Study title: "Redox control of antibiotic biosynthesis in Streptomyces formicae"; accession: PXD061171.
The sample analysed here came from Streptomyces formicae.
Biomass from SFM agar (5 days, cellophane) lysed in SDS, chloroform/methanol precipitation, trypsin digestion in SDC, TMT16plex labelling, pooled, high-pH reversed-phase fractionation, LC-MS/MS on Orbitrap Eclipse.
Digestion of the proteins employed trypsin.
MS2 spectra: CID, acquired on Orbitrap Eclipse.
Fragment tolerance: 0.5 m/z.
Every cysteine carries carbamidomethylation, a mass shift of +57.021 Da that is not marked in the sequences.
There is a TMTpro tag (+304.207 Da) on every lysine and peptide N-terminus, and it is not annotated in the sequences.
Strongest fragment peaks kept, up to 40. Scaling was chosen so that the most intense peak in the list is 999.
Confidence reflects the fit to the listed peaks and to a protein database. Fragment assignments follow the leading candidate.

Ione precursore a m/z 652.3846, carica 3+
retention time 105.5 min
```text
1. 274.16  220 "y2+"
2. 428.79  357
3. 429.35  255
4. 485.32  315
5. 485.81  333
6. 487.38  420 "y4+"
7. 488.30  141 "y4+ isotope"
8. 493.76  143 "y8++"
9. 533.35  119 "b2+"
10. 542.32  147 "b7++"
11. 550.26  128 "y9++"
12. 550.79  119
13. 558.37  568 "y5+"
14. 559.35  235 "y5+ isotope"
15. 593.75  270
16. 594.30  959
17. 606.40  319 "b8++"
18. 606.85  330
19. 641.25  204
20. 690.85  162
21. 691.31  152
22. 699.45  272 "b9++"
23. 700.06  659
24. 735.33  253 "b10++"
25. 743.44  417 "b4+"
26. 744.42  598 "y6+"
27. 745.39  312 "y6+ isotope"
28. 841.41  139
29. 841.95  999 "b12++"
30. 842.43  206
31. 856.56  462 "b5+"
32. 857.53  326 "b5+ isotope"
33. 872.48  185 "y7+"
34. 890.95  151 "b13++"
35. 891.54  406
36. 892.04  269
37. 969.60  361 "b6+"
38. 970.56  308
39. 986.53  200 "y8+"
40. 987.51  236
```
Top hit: DLPLLINQWANVVR (99%)
Chemical formula: C84[13C]7H148N22[15N]2O23 | Precursor error: -0.3 ppm | Intensity explained: 55% | Order not shown by the fragments: D1-L2, P3-L4, N11-V12